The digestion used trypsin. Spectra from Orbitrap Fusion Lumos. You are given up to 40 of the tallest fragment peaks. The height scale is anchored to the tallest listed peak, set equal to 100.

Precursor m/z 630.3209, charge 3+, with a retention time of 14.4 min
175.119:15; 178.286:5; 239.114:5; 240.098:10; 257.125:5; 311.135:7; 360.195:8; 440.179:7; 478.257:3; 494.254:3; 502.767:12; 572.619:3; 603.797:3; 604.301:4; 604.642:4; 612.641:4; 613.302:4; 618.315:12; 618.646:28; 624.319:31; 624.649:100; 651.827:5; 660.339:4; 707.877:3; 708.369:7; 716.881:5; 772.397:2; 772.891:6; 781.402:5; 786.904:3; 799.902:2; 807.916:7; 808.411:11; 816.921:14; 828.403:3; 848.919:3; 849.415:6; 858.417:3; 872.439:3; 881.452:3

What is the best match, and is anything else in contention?
QQAELLSDREHNHRR (confidence 99%)

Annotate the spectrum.
ion	m/z
y1	175.12
b2-H2O	239.11
b2-NH3	240.10
b2	257.13
b3-NH3	311.14
y5(2+)	360.20
b4-NH3	440.18
y7-NH3(2+)	494.25
y7(2+)	502.77
y9(2+)	603.80
y9(2+) isotope	604.30
parent-H2O(3+)	624.32
parent-NH3(3+)	624.65
y10-NH3(2+)	651.83
y10(2+)	660.34
y11-H2O(2+)	707.88
y11-NH3(2+)	708.37
y11(2+)	716.88
y12-H2O(2+)	772.40
y12-NH3(2+)	772.89
y12(2+)	781.40
y13-H2O(2+)	807.92
y13-NH3(2+)	808.41
y13(2+)	816.92
b14-H2O(2+)	848.92
b14-NH3(2+)	849.42
y14-NH3(2+)	872.44

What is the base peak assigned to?
m/z 624.649 is identified as parent-NH3(3+), representing the whole peptide after loss of ammonia.